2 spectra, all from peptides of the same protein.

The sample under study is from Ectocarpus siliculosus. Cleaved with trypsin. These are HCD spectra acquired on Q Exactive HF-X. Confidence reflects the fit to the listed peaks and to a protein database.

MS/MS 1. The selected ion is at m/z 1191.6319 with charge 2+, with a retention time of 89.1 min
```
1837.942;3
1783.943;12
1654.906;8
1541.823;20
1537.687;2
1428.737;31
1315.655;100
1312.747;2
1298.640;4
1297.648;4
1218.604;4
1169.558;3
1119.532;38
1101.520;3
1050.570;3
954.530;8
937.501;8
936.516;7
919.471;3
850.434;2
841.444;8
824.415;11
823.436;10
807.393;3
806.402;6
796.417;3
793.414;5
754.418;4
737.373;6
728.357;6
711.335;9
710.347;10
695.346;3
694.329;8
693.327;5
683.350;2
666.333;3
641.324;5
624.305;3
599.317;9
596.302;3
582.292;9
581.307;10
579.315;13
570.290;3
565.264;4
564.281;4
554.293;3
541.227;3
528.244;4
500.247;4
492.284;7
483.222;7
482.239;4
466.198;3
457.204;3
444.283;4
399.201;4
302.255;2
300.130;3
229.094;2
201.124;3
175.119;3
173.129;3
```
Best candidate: SIANNVEIIIPVPNDVDSPTFK (99%)
Assignments: 173.129 a_2, 201.124 b_2, 229.094 internal NN, 300.130 internal ANN, 399.201 internal ANNV, 457.204 internal NNVE, 482.239 b_5-H2O, 483.222 b_5-NH3, 492.284 y_4, 500.247 b_5, 541.227 internal PNDVD, 579.315 y_5, 581.307 b_6-H2O, 582.292 b_6-NH3, 599.317 b_6, 710.347 b_7-H2O, 711.335 b_7-NH3, 728.357 b_7, 793.414 y_7, 823.436 b_8-H2O, 824.415 b_8-NH3, 841.444 b_8, 936.516 b_9-H2O, 937.501 b_9-NH3, 954.530 b_9, 1101.520 y_10-H2O, 1119.532 y_10, 1218.604 y_11, 1297.648 y_12-H2O, 1298.640 y_12-NH3, 1315.655 y_12, 1428.737 y_13, 1541.823 y_14, 1654.906 y_15, 1783.943 y_16

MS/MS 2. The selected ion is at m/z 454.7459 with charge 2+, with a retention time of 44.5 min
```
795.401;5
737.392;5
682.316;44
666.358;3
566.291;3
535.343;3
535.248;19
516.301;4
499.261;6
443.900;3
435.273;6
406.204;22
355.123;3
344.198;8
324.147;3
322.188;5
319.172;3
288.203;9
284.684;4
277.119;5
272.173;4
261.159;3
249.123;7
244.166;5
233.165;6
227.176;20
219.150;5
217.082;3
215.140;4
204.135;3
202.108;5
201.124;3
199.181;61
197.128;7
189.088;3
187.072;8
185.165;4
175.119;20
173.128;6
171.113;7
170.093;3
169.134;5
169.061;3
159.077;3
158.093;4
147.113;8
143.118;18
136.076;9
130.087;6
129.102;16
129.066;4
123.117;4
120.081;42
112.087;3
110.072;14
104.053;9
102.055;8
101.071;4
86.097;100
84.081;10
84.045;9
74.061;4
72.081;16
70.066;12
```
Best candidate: LLFESSGR (99%)
Assignments: 84.045 imm E-H2O, 86.097 imm L/I, 102.055 imm E, 112.087 imm R-NH3, 120.081 imm F, 158.093 y_1-NH3, 175.119 y_1, 189.088 internal ES-CO, 199.181 a_2, 217.082 internal ES, 227.176 b_2, 233.165 internal LF-CO, 249.123 internal FE-CO, 261.159 internal LF, 277.119 internal FE, 319.172 y_3, 406.204 y_4, 535.248 y_5, 682.316 y_6, 795.401 y_7

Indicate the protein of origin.
Clathrin assembly complex, medium subunit (APM4, D7FLA6).

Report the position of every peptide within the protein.
LLFESSGR (216-223), SIANNVEIIIPVPNDVDSPTFK (305-326).

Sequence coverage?
The covered part amounts to 30 of 424 residues (7%).